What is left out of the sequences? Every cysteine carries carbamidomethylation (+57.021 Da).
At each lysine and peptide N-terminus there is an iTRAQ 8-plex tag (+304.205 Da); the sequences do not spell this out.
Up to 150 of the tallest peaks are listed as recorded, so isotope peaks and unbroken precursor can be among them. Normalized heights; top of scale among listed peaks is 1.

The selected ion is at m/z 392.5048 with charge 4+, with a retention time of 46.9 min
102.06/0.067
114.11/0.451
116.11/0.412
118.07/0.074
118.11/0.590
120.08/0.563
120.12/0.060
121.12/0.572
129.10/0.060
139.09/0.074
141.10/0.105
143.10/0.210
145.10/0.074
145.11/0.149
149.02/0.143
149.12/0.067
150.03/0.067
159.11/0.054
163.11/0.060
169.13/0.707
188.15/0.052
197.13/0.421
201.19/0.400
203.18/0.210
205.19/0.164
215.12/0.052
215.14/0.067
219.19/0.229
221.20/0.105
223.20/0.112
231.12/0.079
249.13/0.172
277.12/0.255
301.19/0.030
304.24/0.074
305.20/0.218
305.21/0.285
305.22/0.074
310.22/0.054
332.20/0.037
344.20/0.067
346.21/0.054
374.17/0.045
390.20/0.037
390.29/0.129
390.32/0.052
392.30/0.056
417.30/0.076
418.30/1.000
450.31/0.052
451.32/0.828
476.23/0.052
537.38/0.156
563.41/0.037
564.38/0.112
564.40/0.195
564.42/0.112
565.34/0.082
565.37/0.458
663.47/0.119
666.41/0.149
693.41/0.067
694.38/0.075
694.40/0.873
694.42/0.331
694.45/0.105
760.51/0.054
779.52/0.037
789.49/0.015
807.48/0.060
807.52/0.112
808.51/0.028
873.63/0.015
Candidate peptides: {"IFEIPVIK": "very likely", "LFEPLVIK": "long shot"}
Another sequence also explains some of the peaks.
Precursor error: -6.7 ppm
Protein match: RNA helicase (DNAI3, A0ABI7X8E1)
Organism: Felis catus
Observed mass: 1565.990 Da
Residues whose order the peaks leave open: none
Peak assignments (best match):
| m/z | ion |
|---|---|
| 102.06 | imm. E |
| 114.11 | tag reporter |
| 116.11 | tag reporter |
| 118.11 | tag reporter |
| 120.12 | tag reporter |
| 390.20 | internal-FEI |
| 418.30 | b(1) |
| 451.32 | y(1) |
| 537.38 | a(2) |
| 564.40 | y(2) |
| 565.37 | b(2) |
| 663.47 | y(3) |
| 666.41 | a(3) |
| 694.40 | b(3) |
| 760.51 | y(4) |
| 789.49 | b(4)-18 |
| 807.48 | b(4) |

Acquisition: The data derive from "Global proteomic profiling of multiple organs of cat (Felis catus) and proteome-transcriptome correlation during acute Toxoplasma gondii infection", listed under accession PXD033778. Sample from Felis catus. The sample: time: 7 days post-infection. Digestion enzyme: trypsin. Instrument: TripleTOF 5600.